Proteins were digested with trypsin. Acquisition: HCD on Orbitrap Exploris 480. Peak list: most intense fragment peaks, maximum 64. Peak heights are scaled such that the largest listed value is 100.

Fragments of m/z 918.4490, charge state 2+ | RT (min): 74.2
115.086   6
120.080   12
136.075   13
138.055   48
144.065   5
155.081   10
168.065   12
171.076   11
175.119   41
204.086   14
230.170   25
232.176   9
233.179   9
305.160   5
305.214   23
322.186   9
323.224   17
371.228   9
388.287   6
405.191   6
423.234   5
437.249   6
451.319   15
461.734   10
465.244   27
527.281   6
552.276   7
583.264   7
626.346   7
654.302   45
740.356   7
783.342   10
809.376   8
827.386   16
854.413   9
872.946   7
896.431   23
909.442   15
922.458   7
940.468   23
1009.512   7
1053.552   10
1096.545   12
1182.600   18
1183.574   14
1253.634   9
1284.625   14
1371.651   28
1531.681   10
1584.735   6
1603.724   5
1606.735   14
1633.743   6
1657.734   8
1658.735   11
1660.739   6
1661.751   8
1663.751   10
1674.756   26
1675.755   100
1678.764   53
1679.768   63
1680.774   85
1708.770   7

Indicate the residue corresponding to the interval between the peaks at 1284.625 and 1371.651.
Taking the difference yields 87.026, in agreement with serine (S), residue mass 87.032.

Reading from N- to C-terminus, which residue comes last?
R, that is, arginine.

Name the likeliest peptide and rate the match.
(tmtpro)-C(cam)STSSLLEAC(cam)TFR (prob. 0.99)

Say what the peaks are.
F immonium (120.080); y1 (175.119); y2-NH3 (305.160); intact tag (305.214); y2 (322.186); y3 (423.234); a1 (437.249); b1 (465.244); b2 (552.276); y4 (583.264); y5 (654.302); b4 (740.356); y6 (783.342); b5-H2O (809.376); b5 (827.386); y7 (896.431); prec-H2O 2+ (909.442); b6-H2O (922.458); b6 (940.468); y8 (1009.512); b7 (1053.552); y9 (1096.545); b8 (1182.600); y10 (1183.574); b9 (1253.634); y11 (1284.625); y12 (1371.651)